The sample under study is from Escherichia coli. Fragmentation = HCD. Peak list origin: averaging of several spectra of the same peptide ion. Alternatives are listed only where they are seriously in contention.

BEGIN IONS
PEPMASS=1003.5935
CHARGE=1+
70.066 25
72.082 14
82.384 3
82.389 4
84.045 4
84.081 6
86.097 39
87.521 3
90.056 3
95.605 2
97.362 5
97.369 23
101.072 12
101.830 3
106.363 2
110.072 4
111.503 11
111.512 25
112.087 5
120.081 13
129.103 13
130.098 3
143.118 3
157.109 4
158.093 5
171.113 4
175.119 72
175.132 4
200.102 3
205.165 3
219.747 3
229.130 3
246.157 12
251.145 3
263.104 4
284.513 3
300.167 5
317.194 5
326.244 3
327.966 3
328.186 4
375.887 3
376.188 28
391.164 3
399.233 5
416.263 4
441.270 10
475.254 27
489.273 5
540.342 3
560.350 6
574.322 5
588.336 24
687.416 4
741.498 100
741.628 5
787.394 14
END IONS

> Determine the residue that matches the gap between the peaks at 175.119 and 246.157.
A gap of 71.038 fits alanine (A), residue mass 71.037.

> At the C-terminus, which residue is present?
It is arginine (R).

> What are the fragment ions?
- 175.119: y1 +R
- 246.157: y2 +A
- 317.194: y3 +A
- 416.263: y4 +V
- 741.498: y7 +LVL
- 263.104: b2 +FD
- 376.188: b3 +L
- 475.254: b4 +V
- 588.336: b5 +L
- 687.416: b6 +V
- 157.109: y1-H2O
- 399.233: y4-NH3
- 560.350: a5
- 143.118: int. VA-CO
- 171.113: int. VA
- 326.244: int. LVL
- 328.186: int. DLV
- 441.270: int. DLVL
- 72.082: imm. V
- 86.097: imm. L/I
- 112.087: imm. R-NH3
- 120.081: imm. F

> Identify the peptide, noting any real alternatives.
FDLVLVAAR (confident)

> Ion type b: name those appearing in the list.
b2, b3, b4, b5 and b6.

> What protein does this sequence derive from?
DNA-directed RNA polymerase subunit omega (rpoZ, P0A800), residues 17 to 25.

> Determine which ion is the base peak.
m/z 741.498 represents y7, namely the last 7 residues (LVLVAAR), charge 1+.

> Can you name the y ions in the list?
y1, y2, y3, y4 and y7.